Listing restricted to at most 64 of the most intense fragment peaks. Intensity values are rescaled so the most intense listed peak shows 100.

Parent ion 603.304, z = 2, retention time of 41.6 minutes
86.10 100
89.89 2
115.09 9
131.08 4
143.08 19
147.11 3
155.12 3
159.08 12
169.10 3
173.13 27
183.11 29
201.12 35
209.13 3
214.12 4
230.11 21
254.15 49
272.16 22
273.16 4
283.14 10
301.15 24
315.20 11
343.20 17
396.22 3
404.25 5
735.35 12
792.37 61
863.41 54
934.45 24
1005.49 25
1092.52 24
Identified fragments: y1 +K 147.11 | y4 +SAV 404.25 | y7 +SED 735.35 | y8 +G 792.37 | y9 +A 863.41 | y10 +A 934.45 | y11 +A 1005.49 | y12 +S 1092.52 | b2 +IS 201.12 | b3 +A 272.16 | b4 +A 343.20 | b2-H2O 183.11 | b3-H2O 254.15 | b5-H2O 396.22 | a2 173.13 | a4 315.20 | internal AA-CO 115.09 | internal SA-CO 131.08 | internal AA 143.08 | internal SA 159.08 | internal AAA 214.12 | internal SAA 230.11 | internal SAAA 301.15 | imm. L/I 86.10
Call: ISAAAGSEDSAVK (99%)
Calculated mass: 1204.5935 Da | Matched intensity: 96% | Cleavages seen: 8 of 12 | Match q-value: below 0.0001 | Neutral mass: 1204.593 Da

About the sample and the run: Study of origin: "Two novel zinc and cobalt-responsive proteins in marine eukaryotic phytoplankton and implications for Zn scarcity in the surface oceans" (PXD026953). Sample conditions: organism: Thalassiosira pseudonana; strain: CCMP1335; material: whole cells; treatment: zinc added (no cobalt); time: log phase; medium: EDTA-buffered trace metal seawater medium. Peptides were generated by digestion with trypsin. Instrument = Q Exactive.